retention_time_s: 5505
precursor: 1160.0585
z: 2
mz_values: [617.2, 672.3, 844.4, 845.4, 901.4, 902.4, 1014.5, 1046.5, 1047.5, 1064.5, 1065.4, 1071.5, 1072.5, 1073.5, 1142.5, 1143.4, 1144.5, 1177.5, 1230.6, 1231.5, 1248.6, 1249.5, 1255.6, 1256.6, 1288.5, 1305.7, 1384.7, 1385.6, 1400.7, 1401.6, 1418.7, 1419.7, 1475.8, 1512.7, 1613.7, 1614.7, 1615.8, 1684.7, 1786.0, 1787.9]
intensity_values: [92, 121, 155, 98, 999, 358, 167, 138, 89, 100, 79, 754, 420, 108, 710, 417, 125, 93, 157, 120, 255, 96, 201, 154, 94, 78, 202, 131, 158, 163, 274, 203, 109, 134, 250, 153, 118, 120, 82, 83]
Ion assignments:
672.3	y5
844.4	y7 +GD
901.4	y8 +G
1014.5	y9 +L
1071.5	y10 +G
1142.5	y11 +A
1255.6	y12 +I
1384.7	y13 +E
1512.7	y14 +Q
1613.7	y15 +T
1684.7	y16 +A
1786.0	y17 +T
1064.5	b10
1177.5	b11 +I
1248.6	b12 +A
1305.7	b13 +G
1418.7	b14 +L
1475.8	b15 +G
617.2	b6-H2O
1046.5	b10-H2O
1230.6	b12-H2O
1288.5	b13-NH3
1400.7	b14-H2O
1401.6	b14-NH3
845.4	y7 M+1
902.4	y8 M+1
1065.4	b10 M+1
1072.5	y10 M+1
1143.4	y11 M+1
1249.5	b12 M+1
1256.6	y12 M+1
1385.6	y13 M+1
1419.7	b14 M+1
1614.7	y15 M+1
Best match: EGIYATATQEIAGLGGDSQFYK [toss-up, 50%] or EGIYATATQELAGLGGDSQFYK [toss-up, 50%]
These differ only by I and L, which have the same mass.
Observed mass: 2318.102 Da

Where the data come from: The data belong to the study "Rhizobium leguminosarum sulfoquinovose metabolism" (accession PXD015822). This sample is of Rhizobium cf. leguminosarum origin. Sample conditions: material: whole cell lysate; treatment: sulfoquinovose. Protease: trypsin. Spectra were recorded on LTQ Orbitrap Elite using CID fragmentation. Expect fragment mass errors of up to 0.5 m/z.